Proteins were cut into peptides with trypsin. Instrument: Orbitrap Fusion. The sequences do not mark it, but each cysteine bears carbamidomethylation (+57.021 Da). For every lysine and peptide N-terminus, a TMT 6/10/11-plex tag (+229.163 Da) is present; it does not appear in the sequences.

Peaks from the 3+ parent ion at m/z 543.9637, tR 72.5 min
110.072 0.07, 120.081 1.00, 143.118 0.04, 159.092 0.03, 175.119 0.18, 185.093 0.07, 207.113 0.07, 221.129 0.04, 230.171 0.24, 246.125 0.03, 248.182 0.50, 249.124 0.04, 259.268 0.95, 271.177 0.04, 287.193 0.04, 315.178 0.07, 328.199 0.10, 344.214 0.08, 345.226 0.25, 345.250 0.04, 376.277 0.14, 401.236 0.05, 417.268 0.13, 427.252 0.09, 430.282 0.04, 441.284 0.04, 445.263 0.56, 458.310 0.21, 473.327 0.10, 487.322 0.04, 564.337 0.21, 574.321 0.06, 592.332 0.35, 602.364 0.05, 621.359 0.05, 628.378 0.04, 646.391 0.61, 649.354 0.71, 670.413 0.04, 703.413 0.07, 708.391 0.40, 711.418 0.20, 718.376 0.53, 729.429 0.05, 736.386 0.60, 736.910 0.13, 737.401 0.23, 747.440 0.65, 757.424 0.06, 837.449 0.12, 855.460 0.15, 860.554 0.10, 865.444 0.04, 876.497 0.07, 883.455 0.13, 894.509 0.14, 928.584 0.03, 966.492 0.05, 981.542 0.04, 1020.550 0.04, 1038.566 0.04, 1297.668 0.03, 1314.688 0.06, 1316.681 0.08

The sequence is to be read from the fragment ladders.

The precursor sits at m/z 543.9637 with charge 3+, so the neutral mass is 1628.869 Da.

y-ion ladder, read starting at the C-terminus, from H2O plus a proton (19.018):
y1 175.119: +156.101 = R
y3 345.226: +170.107 = a mass that would fit A + V, or G + L/I
y4 458.310: +113.084 = L/I
y6 646.391: +188.081 = a mass that would fit G + M, or S + T
y7 747.440: +101.049 = T
y8 894.509: +147.069 = F
y9 981.542: +87.033 = S
y10 1038.566: +57.024 = G
Last y -> MH+ (whole peptide): 591.31 = an unresolved gap

From a start of one proton (1.007), the b ions read from the N-terminal end:
b1 287.193: +286.186 = G with the terminal +229.16
b2 344.214: +57.021 = G
b3 445.263: +101.049 = T
b4 592.332: +147.069 = F
b5 649.354: +57.022 = G
b6 736.386: +87.032 = S
b7 883.455: +147.069 = F

These steps get as far as GGTFGSFT<gap 188.081>L<gap 170.107>R, leaving the gaps open. I and L are not distinguished.

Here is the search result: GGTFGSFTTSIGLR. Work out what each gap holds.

The gap of 188.081 is TS, calculated 188.080.
The gap of 170.107 is GL, calculated 170.106.
The peptide's calculated mass is 1628.873 Da.

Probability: 99%
Assignments: 175.119 [y1], 345.226 [y3], 458.310 [y4], 646.391 [y6], 747.440 [y7], 894.509 [y8], 981.542 [y9], 1038.566 [y10], 287.193 [b1], 344.214 [b2], 445.263 [b3], 592.332 [b4], 649.354 [b5], 736.386 [b6], 883.455 [b7], 271.177 [y2-NH3], 328.199 [y3-NH3], 441.284 [y4-NH3], 628.378 [y6-H2O], 729.429 [y7-H2O], 876.497 [y8-H2O], 1020.550 [y10-H2O], 427.252 [b3-H2O], 574.321 [b4-H2O], 718.376 [b6-H2O], 865.444 [b7-H2O], 966.492 [b8-H2O], 417.268 [a3], 564.337 [a4], 621.359 [a5], 708.391 [a6], 855.460 [a7], 221.129 [internal TF-CO], 249.124 [internal TF], 120.081 [imm. F], 230.171 [whole tag]